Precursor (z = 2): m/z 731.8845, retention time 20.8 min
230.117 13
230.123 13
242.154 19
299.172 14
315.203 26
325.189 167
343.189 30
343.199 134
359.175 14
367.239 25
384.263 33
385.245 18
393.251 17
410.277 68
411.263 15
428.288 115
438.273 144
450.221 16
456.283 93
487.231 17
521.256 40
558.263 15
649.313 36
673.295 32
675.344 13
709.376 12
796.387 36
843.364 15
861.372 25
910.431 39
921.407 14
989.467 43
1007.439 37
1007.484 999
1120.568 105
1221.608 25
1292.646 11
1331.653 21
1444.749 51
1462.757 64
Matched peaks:
230.117  internal GAT
242.154  b3+
315.203  a4+
325.189  b4-H2O+
343.199  b4+
359.175  internal PNF
428.288  a5+
438.273  b5-H2O+
450.221  y4+
456.283  b5+
487.231  internal PNFQ
521.256  y5+
649.313  y6+
673.295  internal PNFQAD
675.344  y13++
796.387  y7+
910.431  y8+
989.467  y9-H2O+
1007.484  y9+
1120.568  y10+
1221.608  y11+
1292.646  y12+
1331.653  y13-H2O+
1462.757  parent+
Ranking: {"IGATIPNFQADSTK": 0.99}
Modifications: none; Formula: C64H103N17O22; Theoretical neutral mass: 1461.7464 Da; Mass error: +5.5 ppm; Intensity explained: 85%; Cleavages seen: 10 of 13; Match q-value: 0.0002; Precursor neutral mass: 1461.754 Da

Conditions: Enzyme: trypsin. Acquisition instrument: timsTOF Pro.